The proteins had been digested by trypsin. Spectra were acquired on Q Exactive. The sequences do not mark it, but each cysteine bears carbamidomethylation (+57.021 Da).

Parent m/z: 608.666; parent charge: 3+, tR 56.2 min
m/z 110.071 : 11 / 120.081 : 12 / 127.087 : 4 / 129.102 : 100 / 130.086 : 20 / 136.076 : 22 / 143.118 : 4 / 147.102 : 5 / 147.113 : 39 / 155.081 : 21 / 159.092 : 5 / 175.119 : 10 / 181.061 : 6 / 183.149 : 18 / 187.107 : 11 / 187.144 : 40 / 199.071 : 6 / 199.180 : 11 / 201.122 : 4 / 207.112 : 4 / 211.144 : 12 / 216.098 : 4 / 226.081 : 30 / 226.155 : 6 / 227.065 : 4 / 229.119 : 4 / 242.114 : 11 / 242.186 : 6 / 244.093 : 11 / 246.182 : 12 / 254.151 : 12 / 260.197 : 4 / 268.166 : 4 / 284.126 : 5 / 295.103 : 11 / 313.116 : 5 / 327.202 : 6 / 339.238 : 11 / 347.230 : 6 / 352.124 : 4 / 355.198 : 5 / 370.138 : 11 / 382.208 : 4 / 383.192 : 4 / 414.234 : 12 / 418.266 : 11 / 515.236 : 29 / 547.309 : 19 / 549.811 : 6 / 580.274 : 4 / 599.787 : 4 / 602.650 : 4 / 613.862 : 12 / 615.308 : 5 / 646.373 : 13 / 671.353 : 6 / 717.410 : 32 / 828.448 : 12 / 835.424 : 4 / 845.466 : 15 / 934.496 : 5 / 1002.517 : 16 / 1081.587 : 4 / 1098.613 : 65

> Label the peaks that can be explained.
int(GP-CO) 127.087; y1-H2O 129.102; y1-NH3 130.086; y1 147.113; int(GP) 155.081; int(PL-CO) 183.149; y4-NH3++ 201.122; int(PL) 211.144; a2 216.098; b2-H2O 226.081; int(KP) 226.155; b2-NH3 227.065; int(VE) 229.119; int(SGP) 242.114; int(LK) 242.186; b2 244.093; y2 246.182; int(PGV) 254.151; int(GPL) 268.166; b3-H2O 313.116; int(PLK) 339.238; y3 347.230; int(SGPL) 355.198; b4-H2O 370.138; int(PGVQ) 382.208; y8-H2O++ 414.234; y4 418.266; y5 547.309; y11++ 549.811; b6-H2O 580.274; y12++ 613.862; y6 646.373; y7 717.410; y8-NH3 828.448; y8 845.466; y11-NH3 1081.587; y11 1098.613

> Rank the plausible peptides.
#1 ENSGPLKPGVQAVEATVK (99%)

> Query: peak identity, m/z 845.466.
Ion y8 is the peak at m/z 845.466: the last 8 residues (QAVEATVK), charge 1+.

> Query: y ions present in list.
y1, y2, y3, y4, y5, y6, y7, y8, y11 and y12.